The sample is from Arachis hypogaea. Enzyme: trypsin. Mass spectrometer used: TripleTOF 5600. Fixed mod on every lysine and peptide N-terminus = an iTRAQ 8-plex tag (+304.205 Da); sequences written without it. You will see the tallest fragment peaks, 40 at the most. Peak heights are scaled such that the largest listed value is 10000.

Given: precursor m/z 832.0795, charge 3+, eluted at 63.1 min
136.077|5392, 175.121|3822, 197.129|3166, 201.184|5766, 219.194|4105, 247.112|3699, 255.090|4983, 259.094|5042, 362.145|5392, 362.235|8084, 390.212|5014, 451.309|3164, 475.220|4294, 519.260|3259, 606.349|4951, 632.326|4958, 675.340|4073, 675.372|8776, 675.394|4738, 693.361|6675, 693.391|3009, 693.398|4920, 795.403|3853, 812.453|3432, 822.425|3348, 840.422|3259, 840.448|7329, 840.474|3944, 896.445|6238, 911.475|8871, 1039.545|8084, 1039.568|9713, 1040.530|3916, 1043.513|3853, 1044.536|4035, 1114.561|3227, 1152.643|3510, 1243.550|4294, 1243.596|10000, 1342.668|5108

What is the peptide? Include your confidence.
GPFSFAQLVEAFTYLETNR
Probability correct: 99%

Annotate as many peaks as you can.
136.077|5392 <immonium Y>, 175.121|3822 <y1>, 197.129|3166 <unknown>, 201.184|5766 <unknown>, 219.194|4105 <unknown>, 247.112|3699 <unknown>, 255.090|4983 <unknown>, 259.094|5042 <unknown>, 362.145|5392 <unknown>, 362.235|8084 <b1>, 390.212|5014 <y3>, 451.309|3164 <unknown>, 475.220|4294 <unknown>, 519.260|3259 <y4>, 606.349|4951 <b3>, 632.326|4958 <y5>, 675.340|4073 <unknown>, 675.372|8776 <b4-H2O>, 675.394|4738 <unknown>, 693.361|6675 <unknown>, 693.391|3009 <b4>, 693.398|4920 <unknown>, 795.403|3853 <y6>, 812.453|3432 <unknown>, 822.425|3348 <unknown>, 840.422|3259 <unknown>, 840.448|7329 <b5>, 840.474|3944 <unknown>, 896.445|6238 <y7>, 911.475|8871 <b6>, 1039.545|8084 <b7>, 1039.568|9713 <unknown>, 1040.530|3916 <unknown>, 1043.513|3853 <y8>, 1044.536|4035 <unknown>, 1114.561|3227 <y9>, 1152.643|3510 <b8>, 1243.550|4294 <unknown>, 1243.596|10000 <y10>, 1342.668|5108 <y11>